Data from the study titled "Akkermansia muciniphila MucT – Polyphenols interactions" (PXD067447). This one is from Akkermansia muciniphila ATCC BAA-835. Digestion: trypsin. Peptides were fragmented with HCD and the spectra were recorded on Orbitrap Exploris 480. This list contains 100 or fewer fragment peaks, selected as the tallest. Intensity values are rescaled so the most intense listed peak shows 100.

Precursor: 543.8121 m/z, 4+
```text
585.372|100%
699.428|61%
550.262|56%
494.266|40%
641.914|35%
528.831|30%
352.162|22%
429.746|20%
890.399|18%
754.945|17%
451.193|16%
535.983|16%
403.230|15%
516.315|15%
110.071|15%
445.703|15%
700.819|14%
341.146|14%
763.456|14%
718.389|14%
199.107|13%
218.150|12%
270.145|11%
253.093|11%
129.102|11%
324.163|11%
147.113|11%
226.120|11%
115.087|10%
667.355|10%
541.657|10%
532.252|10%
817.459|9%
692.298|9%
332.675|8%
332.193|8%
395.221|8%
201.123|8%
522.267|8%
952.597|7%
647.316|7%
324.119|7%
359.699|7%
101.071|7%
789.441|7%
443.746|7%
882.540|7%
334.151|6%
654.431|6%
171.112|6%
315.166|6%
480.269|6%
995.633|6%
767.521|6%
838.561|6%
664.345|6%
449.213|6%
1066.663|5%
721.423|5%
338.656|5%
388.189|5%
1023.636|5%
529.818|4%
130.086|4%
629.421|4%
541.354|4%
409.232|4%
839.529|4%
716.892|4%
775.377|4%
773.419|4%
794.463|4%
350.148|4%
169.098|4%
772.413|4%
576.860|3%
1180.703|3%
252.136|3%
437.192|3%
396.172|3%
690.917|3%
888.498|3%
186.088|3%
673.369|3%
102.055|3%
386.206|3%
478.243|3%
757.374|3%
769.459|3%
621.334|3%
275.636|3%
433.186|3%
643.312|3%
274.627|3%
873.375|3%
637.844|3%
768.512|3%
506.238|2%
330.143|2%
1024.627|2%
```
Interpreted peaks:
y(1) +K	147.113
y(2) +A	218.150
y(3) +N	332.193
y(4) +A	403.230
y(5) +L	516.315
y(10)²⁺	528.831
y(11)²⁺ +L	585.372
y(12)²⁺ +I	641.914
y(13)²⁺ +D	699.428
y(14)²⁺ +Q	763.456
y(15)³⁺ +P	541.657
b(2) +TP	199.107
b(4) +HD	451.193
b(5) +V	550.262
b(5)²⁺	275.636
b(6) +P	647.316
b(6)²⁺	324.163
b(7) +Q	775.377
b(7)²⁺	388.189
b(8) +D	890.399
b(8)²⁺	445.703
b(14)²⁺	772.413
y(1)-H2O	129.102
y(1)-NH3	130.086
y(2)-NH3	201.123
y(3)-NH3	315.166
y(4)-NH3	386.206
y(9)-NH3	952.597
y(11)-NH3²⁺	576.860
y(13)-NH3²⁺	690.917
y(14)-NH3²⁺	754.945
b(4)-H2O	433.186
b(5)-H2O	532.252
b(8)-NH3	873.375
b(8)-NH3²⁺	437.192
a(2)	171.112
a(5)	522.267
internal AN	186.088
internal PQ	226.120
internal HD	253.093
internal PQD	341.146
internal PHD	350.148
internal HDV	352.162
internal PHDV	449.213
immonium Q	101.071
immonium H	110.071
Best candidate: TPHDVPQDILSRLAILANAK
Match probability: 99%
Formula: C96H162N28O29
Theoretical neutral mass: 2171.2063 Da
Precursor mass error: +6.0 ppm
Intensity explained: 65%
Cleavages seen: 14 of 19
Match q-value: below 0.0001
Protein's organism: Akkermansia muciniphila
Observed mass: 2171.219 Da
Residues the ladder does not order: T1-P2, H3-D4, S11-A14